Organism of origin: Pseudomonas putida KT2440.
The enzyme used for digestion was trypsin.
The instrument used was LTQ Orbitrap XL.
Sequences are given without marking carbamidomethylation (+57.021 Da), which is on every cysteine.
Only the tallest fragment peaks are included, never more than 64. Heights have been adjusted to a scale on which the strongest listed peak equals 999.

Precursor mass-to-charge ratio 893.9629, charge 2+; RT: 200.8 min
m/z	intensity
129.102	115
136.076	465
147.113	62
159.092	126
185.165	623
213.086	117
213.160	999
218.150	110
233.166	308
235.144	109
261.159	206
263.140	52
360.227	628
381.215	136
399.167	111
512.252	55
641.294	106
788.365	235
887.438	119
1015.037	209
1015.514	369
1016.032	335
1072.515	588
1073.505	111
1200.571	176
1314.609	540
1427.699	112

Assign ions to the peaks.
y1 (147.113), y2 (218.150), y3 (381.215), y4 (512.252), y5 (641.294), y6 (788.365), y7 (887.438), y9 (1072.515), y10 (1200.571), y11 (1314.609), y12 (1427.699), b2 (213.160), b3 (360.227), y1-18 (129.102), a2 (185.165), int. IF-28 (233.166), int. IF (261.159), Y immonium (136.076)

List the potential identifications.
VIFLNQGQVFEMYAK (0.99)

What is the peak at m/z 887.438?
Ion y7 is the peak at m/z 887.438: the last 7 residues (VFEMYAK), charge 1+.